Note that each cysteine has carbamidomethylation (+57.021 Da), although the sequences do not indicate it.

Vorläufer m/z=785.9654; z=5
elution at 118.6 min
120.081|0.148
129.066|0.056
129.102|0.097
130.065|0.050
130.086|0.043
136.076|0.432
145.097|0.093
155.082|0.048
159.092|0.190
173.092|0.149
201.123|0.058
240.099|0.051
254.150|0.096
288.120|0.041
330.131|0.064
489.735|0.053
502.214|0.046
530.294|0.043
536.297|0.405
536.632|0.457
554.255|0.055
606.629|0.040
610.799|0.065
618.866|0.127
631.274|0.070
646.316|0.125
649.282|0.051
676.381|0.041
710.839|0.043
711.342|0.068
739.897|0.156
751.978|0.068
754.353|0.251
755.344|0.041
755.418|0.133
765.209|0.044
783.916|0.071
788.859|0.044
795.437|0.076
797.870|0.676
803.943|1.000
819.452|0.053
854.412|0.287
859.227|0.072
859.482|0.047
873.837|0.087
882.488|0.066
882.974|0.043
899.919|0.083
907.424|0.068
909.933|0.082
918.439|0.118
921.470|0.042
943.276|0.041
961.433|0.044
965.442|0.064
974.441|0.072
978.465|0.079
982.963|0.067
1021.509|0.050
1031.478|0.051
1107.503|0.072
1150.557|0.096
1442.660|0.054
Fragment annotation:
120.08	Imm-F
129.07	internal-AG
129.10	y1-H2O
130.09	y1-NH3
136.08	Imm-Y
145.10	a2
155.08	b2-H2O
173.09	b2
201.12	internal-TV
254.15	b3-H2O
288.12	internal-SEA
330.13	internal-VDD
489.74	y8(2+)
502.21	b5
554.26	y9(2+)
610.80	y10(2+)
631.27	b6-H2O
646.32	y11(2+)
649.28	b6
710.84	y12(2+)
711.34	y12(2+) M+1
754.35	y13(2+)
788.86	y14-H2O(2+)
797.87	y14(2+)
854.41	y15(2+)
899.92	b16(2+)
907.42	y7
909.93	y16-NH3(2+)
918.44	y16(2+)
961.43	y8-NH3
974.44	y17-NH3(2+)
978.47	y8
982.96	y17(2+)
1107.50	y9
Assignment: ATVDDFPLCVHLVSDEYEQLSSEALEAGRICCNK
Conf.: very likely, 90%
Competing matches: none
Modifications: only the fixed ones; Elemental formula: C166H261N45O59S3; Precursor mass error: -1.6 ppm; Share of listed intensity explained: 51%; Backbone bonds with an ion: 15 of 33; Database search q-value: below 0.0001; From protein: Large ribosomal subunit protein uL16 (LOC113504531, A0A7E5WQP8); Species: Trichoplusia ni; Measured neutral mass: 3924.791 Da

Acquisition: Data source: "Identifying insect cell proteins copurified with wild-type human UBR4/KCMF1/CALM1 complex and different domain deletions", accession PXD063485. Derived from Trichoplusia ni. Sample conditions: strain: High Five cells; material: purified recombinant human UBR4/KCMF1/CALM1 complex with copurified insect proteins; extract: HisTrap affinity and size-exclusion purification. Proteins were subjected to digestion with trypsin. Fragmentation was carried out by HCD, with Orbitrap Exploris 480 as the instrument.